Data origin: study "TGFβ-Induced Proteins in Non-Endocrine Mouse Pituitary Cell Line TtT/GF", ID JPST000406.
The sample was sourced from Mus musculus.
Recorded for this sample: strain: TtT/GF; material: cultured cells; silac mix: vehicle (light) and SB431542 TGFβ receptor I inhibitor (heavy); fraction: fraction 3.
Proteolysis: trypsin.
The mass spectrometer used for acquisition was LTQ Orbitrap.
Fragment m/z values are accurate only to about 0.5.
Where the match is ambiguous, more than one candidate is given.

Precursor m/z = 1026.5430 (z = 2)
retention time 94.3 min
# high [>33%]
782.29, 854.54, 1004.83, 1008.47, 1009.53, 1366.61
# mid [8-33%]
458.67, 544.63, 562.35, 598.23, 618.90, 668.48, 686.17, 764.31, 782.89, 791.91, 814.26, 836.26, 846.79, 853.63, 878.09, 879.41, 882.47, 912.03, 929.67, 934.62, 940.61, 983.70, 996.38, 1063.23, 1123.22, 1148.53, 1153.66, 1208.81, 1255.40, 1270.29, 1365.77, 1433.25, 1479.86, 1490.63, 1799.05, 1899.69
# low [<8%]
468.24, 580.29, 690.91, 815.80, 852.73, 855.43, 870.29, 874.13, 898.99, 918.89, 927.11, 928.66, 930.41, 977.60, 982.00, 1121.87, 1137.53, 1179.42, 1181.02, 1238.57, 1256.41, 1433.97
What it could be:
- SLEGADLPNLLFYGPPGTGK[Label:13C(6)] [90%]
Modifications: a heavy SILAC label on K20 | Molecular formula: C88[13C]6H144N22O29 | Mass error: +2.1 ppm | Explained intensity: 23% | Cleavages seen: 5 of 19 | From protein: Replication factor C subunit 4 (Rfc4, Q99J62) | Order not shown by the fragments: S1-D6, P8-F12, Y13-G14, P15-G19
Fragment ions: 562.35 y6 | 686.17 b7 | 764.31 y8-18 | 782.29 y8 | 879.41 b9-18 | 1137.53 y11-18 | 1366.61 y13 | 1479.86 y14 | 1490.63 b14 | 1899.69 b19